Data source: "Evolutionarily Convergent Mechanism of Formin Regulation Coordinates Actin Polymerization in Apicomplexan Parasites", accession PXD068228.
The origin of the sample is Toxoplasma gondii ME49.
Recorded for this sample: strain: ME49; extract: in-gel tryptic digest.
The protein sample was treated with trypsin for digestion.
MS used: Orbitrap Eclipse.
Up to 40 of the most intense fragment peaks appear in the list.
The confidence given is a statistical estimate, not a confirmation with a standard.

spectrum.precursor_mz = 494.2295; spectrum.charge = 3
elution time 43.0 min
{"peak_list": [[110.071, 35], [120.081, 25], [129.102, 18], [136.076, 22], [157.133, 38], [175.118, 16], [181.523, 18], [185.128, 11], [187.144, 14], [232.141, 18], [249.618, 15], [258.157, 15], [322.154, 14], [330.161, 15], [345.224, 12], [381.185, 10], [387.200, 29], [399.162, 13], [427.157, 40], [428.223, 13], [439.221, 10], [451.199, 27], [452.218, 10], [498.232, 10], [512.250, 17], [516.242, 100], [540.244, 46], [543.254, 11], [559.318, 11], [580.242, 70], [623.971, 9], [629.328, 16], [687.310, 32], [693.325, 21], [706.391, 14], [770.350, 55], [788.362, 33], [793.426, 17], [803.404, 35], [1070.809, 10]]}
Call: SSDHIFTIEEM[+15.9949]R
ID confidence: very high
Chemical formula: C62H97N17O23S | Monoisotopic mass: 1479.6664 Da | Error: +0.2 ppm | Matched intensity: 64% | Bonds covered: 8 of 11 | From protein: Transmembrane protein (TGME49_313080, A0A125YIQ9) | Protein positions: 234-245 | Species: Toxoplasma gondii
Identified fragments: 110.071 = Imm-H, 120.081 = Imm-F, 175.118 = y1, 258.157 = y2-CH4SO, 322.154 = y2, 387.200 = y3-CH4SO, 399.162 = a4, 427.157 = b4, 451.199 = y3, 512.250 = a5, 516.242 = y4-CH4SO, 540.244 = b5, 580.242 = y4, 629.328 = y5-CH4SO, 687.310 = b6, 693.325 = y5, 770.350 = b7-H2O, 788.362 = b7
Probably co-isolated: NYHRPNNFHSFDVLGR (4+, m/z 493.99): 232.141 = y2, 345.224 = y3, 559.318 = y5, 706.391 = y6, 793.426 = y7